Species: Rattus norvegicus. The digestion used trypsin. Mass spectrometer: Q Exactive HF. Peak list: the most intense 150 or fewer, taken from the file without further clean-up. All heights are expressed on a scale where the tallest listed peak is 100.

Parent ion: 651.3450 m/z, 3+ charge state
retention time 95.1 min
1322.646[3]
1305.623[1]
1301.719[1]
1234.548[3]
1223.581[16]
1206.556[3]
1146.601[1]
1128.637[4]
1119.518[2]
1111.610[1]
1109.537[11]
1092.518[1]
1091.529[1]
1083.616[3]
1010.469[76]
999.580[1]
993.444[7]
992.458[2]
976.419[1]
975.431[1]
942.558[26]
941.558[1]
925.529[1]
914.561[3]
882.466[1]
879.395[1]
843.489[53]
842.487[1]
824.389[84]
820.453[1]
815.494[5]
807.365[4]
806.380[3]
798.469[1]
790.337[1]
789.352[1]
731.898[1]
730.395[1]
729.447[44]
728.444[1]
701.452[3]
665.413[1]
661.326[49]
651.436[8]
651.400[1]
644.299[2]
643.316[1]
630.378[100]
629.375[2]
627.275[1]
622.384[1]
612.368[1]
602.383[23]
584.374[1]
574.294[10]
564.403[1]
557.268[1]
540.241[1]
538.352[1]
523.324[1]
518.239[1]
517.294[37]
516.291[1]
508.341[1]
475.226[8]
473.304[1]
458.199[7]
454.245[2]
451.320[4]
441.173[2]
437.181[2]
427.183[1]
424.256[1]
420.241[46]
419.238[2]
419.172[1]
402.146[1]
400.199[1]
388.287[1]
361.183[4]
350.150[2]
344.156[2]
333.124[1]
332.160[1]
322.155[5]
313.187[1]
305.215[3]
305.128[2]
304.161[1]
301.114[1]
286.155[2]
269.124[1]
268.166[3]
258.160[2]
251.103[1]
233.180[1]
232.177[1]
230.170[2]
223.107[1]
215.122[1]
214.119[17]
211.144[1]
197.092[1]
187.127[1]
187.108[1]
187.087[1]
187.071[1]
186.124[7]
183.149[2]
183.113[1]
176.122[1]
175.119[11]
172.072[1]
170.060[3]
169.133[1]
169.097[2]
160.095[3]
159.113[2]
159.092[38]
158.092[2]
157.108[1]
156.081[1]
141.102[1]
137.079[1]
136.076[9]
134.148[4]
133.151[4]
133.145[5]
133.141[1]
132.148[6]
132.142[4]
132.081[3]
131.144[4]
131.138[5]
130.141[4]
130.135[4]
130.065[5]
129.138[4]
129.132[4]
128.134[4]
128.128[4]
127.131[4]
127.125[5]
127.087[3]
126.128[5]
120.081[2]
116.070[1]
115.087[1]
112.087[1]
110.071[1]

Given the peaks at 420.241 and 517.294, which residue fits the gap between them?
The separation is 97.053, consistent with proline (P) at residue mass 97.053.

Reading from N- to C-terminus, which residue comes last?
Residue: arginine (R).

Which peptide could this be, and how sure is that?
(+304.21)-DPIVNVWYSVNGER
P(correct): 99%

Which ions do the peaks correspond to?
b3+ = 630.378, y7+ = 824.389, y8+ = 1010.469, b5+ = 843.489, y6+ = 661.326, b1+ = 420.241, b4+ = 729.447, imm(W) = 159.092, b2+ = 517.294, b6+ = 942.558, a3+ = 602.383, int(VN) = 214.119, y10+ = 1223.581, y1+ = 175.119, y9+ = 1109.537, y5+ = 574.294, imm(Y) = 136.076, y4+ = 475.226, int(VN-CO) = 186.124, y8-NH3+ = 993.444, y4-NH3+ = 458.199, reporter = 132.148, reporter = 131.138, int(WY-CO) = 322.155, reporter = 127.125, reporter = 133.145, a5+ = 815.494, reporter = 126.128, reporter = 127.131, reporter = 130.141, y3+ = 361.183, reporter = 129.132, reporter = 128.134, y7-NH3+ = 807.365, b7+ = 1128.637, reporter = 133.151, reporter = 134.148, reporter = 129.138, reporter = 128.128, reporter = 130.135, reporter = 131.144, reporter = 132.142, y11+ = 1322.646, imm(W) iso1 = 160.095, a4+ = 701.452, a6+ = 914.561, tag ion = 305.215, y7-H2O+ = 806.380, y10-NH3+ = 1206.556, y3-NH3+ = 344.156, int(SV-H2O) = 169.097, y1-NH3+ = 158.092, y6-NH3+ = 644.299, int(VW) = 286.155, int(WY) = 350.150, int(SV-CO) = 159.113, y8-H2O+ = 992.458, int(PI-CO) = 183.149, int(WYS) = 437.181, int(VW-CO) = 258.160, int(NVW) = 400.199, int(VNV) = 313.187, int(NGE) = 301.114, int(PIVN) = 424.256, y6-H2O+ = 643.316, int(NG) = 172.072, int(YS) = 251.103, b7-NH3+ = 1111.610, int(WYS-H2O) = 419.172, int(VN) iso1 = 215.122, int(PIVNV) = 523.324, y5-NH3+ = 557.268, imm(R-NH3) = 112.087, b6-NH3+ = 925.529, int(SV) = 187.108, y2+ = 304.161, int(YS-CO) = 223.107, b3-H2O+ = 612.368, int(PI) = 211.144, int(GE) = 187.071, y11-NH3+ = 1305.623, y1+ iso1 = 176.122, y1-H2O+ = 157.108, y9-NH3+ = 1092.518, y9-H2O+ = 1091.529, imm(Y) iso1 = 137.079, reporter = 133.141

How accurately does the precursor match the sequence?
theoretical_mz=651.3447; error=+0.4 ppm.

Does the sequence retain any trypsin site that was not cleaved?
No missed sites.

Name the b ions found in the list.
b1, b2, b3, b4, b5, b6 and b7.

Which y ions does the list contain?
y1, y2, y3, y4, y5, y6, y7, y8, y9, y10 and y11.